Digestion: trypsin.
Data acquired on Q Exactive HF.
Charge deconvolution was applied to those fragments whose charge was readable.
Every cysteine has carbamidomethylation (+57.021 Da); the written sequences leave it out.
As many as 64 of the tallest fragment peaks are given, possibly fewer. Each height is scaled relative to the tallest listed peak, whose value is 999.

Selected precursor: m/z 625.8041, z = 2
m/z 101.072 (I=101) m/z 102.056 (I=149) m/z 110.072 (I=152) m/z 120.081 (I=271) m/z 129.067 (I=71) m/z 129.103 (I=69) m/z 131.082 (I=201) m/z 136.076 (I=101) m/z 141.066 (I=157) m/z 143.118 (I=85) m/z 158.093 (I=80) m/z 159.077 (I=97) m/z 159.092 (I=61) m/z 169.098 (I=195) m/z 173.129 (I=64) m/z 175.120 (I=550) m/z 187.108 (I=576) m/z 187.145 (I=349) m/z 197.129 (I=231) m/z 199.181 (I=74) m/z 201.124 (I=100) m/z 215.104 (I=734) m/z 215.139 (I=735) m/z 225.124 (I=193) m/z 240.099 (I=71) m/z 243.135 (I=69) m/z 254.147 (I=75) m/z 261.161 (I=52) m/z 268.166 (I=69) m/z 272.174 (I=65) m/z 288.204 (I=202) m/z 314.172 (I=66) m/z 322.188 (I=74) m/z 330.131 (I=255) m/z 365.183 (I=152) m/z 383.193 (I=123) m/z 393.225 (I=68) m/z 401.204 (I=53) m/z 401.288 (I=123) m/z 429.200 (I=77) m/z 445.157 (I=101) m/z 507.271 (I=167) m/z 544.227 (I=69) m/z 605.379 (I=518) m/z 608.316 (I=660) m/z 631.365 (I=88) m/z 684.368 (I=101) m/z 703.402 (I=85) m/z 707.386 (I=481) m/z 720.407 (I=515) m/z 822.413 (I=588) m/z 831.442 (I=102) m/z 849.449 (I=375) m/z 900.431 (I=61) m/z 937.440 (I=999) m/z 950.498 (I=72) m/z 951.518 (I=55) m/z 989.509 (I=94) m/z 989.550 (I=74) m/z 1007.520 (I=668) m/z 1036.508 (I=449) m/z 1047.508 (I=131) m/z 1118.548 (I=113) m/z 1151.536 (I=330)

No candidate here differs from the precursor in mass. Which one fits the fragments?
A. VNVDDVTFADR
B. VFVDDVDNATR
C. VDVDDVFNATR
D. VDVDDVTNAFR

The answer is D.

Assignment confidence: confident
Fragment matches:
y1	175.120
y2	322.188
y3	393.225
y4	507.271
y5	608.316
y6	707.386
y7	822.413
y8	937.440
y9	1036.508
y10	1151.536
b2	215.104
b3	314.172
b4	429.200
b5	544.227
y1-NH3	158.093
a2	187.108
a4	401.204
internal-VT-CO	173.129
internal-VT	201.124
internal-DVD	330.131
internal-DVDD	445.157
Imm-F	120.081